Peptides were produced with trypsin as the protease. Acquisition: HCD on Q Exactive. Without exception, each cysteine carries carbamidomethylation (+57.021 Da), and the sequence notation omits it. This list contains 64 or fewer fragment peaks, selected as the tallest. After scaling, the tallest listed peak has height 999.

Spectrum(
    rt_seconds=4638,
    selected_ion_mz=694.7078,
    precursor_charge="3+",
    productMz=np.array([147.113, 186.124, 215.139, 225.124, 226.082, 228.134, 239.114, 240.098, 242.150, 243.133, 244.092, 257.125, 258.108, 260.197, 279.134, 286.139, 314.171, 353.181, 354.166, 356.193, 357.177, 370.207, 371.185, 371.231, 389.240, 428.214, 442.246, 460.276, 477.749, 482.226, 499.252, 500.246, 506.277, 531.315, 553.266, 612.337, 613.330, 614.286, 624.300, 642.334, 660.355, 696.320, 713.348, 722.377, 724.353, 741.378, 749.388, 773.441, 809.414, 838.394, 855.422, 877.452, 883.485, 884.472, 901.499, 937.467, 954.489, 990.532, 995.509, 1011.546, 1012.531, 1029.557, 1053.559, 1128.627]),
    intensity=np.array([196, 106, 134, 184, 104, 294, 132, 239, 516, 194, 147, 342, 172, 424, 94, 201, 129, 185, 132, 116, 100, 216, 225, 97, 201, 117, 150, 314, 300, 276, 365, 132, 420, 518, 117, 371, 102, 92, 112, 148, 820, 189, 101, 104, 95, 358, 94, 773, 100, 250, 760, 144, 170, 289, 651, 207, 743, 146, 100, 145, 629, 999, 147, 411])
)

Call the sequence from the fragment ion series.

In neutral form, the 3+ precursor at m/z 694.7078 has a mass of 2081.102 Da.

y-ion series, C-terminus onward, starting at 19.018 (water plus a proton):
y1 147.113: +128.095 = K
y2 260.197: +113.084 = L/I
y3 389.240: +129.043 = E
y4 460.276: +71.036 = A
y5 531.315: +71.039 = A
y6 660.355: +129.040 = E
y7 773.441: +113.086 = L/I
y8 901.499: +128.058 = Q
y9 1029.557: +128.058 = Q
y10 1128.627: +99.070 = V
Spacing between the final y ion and MH+: 953.48 = an unresolved gap

b series, N-terminal end first, starting from the mass of a proton (1.007):
b2 242.150: +241.143 = possibly L/I + Q (order not shown)
b3 370.207: +128.057 = Q
b4 499.252: +129.045 = E
b5 612.337: +113.085 = L/I
b6 741.378: +129.041 = E
b7 855.422: +114.044 = N
b8 954.489: +99.067 = V
b9 1053.559: +99.070 = V

Result: (241.143 Da)QELENVVQQLEAAELK, incomplete where a mass is shown. Read L as L or I.

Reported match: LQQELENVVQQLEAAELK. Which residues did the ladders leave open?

- LQ: calculated 241.143, observed 241.143
Calculated mass 2081.100 Da; observed 2081.102 Da.

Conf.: very strong, 99%
Annotated peaks: 147.113 is y(1), 215.139 is internal EL-CO, 225.124 is b(2)-NH3, 226.082 is internal EN-H2O, 228.134 is internal VQ, 240.098 is internal QE-H2O, 242.150 is b(2), 243.133 is internal EL, 244.092 is internal EN, 257.125 is internal QQ, 258.108 is internal QE, 260.197 is y(2), 314.171 is internal LEA, 353.181 is b(3)-NH3, 356.193 is internal VQQ, 357.177 is internal LEN, 370.207 is b(3), 371.231 is y(3)-H2O, 389.240 is y(3), 442.246 is y(8)-H2O++, 460.276 is y(4), 482.226 is b(4)-NH3, 499.252 is b(4), 506.277 is y(9)-H2O++, 531.315 is y(5), 612.337 is b(5), 660.355 is y(6), 724.353 is b(6)-NH3, 741.378 is b(6), 773.441 is y(7), 838.394 is b(7)-NH3, 855.422 is b(7), 883.485 is y(8)-H2O, 884.472 is y(8)-NH3, 901.499 is y(8), 937.467 is b(8)-NH3, 954.489 is b(8), 1011.546 is y(9)-H2O, 1012.531 is y(9)-NH3, 1029.557 is y(9), 1053.559 is b(9), 1128.627 is y(10)